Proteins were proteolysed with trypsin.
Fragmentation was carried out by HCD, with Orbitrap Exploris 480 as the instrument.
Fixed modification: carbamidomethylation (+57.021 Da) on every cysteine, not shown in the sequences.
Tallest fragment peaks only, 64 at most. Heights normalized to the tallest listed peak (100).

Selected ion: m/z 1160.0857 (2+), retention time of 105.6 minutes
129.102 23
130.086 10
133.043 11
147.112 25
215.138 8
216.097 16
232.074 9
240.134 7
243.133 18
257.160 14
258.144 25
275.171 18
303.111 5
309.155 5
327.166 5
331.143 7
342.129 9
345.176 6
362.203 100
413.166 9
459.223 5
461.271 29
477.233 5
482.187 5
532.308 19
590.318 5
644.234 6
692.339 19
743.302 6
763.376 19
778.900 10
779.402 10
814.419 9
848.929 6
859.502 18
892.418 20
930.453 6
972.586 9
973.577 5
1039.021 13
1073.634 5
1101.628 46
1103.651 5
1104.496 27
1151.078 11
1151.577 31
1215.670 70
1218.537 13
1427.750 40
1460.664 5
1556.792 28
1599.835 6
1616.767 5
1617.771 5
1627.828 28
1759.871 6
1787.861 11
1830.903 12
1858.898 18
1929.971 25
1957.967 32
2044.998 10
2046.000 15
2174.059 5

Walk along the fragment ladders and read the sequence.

The precursor sits at m/z 1160.0857 with charge 2+, so the neutral mass is 2318.157 Da.

Beginning at water plus a proton (19.018), read the y ions from the C-terminus:
y1 147.112: +128.094 = K
y2 275.171: +128.059 = Q
y3 362.203: +87.032 = S
y4 461.271: +99.068 = V
y5 532.308: +71.037 = A
y6 692.339: +160.031 = C(+57.02)
y7 763.376: +71.037 = A
y8 892.418: +129.042 = E
y10 1104.496: +212.078 = a gap that may be D + P (this step gives no order)
y11 1218.537: +114.041 = N
y13 1460.664: +242.127 = a gap that may be E + L/I, or K + N (this step gives no order)
y14 1616.767: +156.103 = R
y ion 1929.971: +313.204 = an unassigned stretch
What is left from the last y ion to MH+: 389.19 = an unassigned stretch

Stepping through the b ions from the N-terminus, beginning from a proton (1.007):
b2 243.133: +242.126 = a gap that may be E + L/I, or K + N (this step gives no order)
b4 477.233: +234.100 = a gap that may be A + Y, or F + S, or H + P (this step gives no order)
b5 590.318: +113.085 = L/I
b7 859.502: +269.184 = a gap that may be L/I + R (this step gives no order)
b8 972.586: +113.084 = L/I
b9 1101.628: +129.042 = E
b10 1215.670: +114.042 = N
b12 1427.750: +212.080 = a gap that may be D + P (this step gives no order)
b13 1556.792: +129.042 = E
b14 1627.828: +71.036 = A
b15 1787.861: +160.033 = C(+57.02)
b16 1858.898: +71.037 = A
b17 1957.967: +99.069 = V
b18 2044.998: +87.031 = S
Difference between MH+ less water and the last b ion: 256.16 = a gap that may be K + Q (this step gives no order)

Across the two ladders, b 243.133 to the complement of y 1929.971: 147.07 = F
Across the two ladders, b 477.233 to the complement of y 1929.971: 87.03 = S
Across the two ladders, b 590.318 to the complement of y 1616.767: 113.09 = L/I

Partial sequence: [gap 242.126]FSLLRLEN[gap 212.080]EACAVSQK. Each L may be isoleucine.

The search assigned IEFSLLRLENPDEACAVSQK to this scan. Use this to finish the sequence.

242.126: IE, 242.127 by calculation
212.080: PD, 212.080 by calculation
Whole peptide: calculated 2318.158 Da, measured 2318.157.

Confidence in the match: very high, 99%
Peak identities: 129.102 -> y1-H2O, 130.086 -> y1-NH3, 133.043 -> immonium C(cam), 147.112 -> y1, 215.138 -> a2, 216.097 -> int(SQ), 232.074 -> int(AC), 243.133 -> b2, 257.160 -> y2-H2O, 258.144 -> y2-NH3, 275.171 -> y2, 303.111 -> int(ACA), 331.143 -> int(CAV), 342.129 -> int(PDE), 345.176 -> y3-NH3, 362.203 -> y3, 413.166 -> int(PDEA), 459.223 -> b4-H2O, 461.271 -> y4, 477.233 -> b4, 532.308 -> y5, 590.318 -> b5, 644.234 -> int(PDEACA), 692.339 -> y6, 763.376 -> y7, 778.900 -> b13^2+, 779.402 -> b13^2+ isotope, 814.419 -> b14^2+, 859.502 -> b7, 892.418 -> y8, 972.586 -> b8, 1039.021 -> y18^2+, 1073.634 -> a9, 1101.628 -> b9, 1104.496 -> y10, 1151.078 -> prec-H2O^2+, 1151.577 -> prec-NH3^2+, 1215.670 -> b10, 1218.537 -> y11, 1427.750 -> b12, 1460.664 -> y13, 1556.792 -> b13, 1599.835 -> a14, 1616.767 -> y14, 1617.771 -> y14 isotope, 1627.828 -> b14, 1759.871 -> a15, 1787.861 -> b15, 1830.903 -> a16, 1858.898 -> b16, 1929.971 -> y17, 1957.967 -> b17, 2044.998 -> b18, 2046.000 -> b18 isotope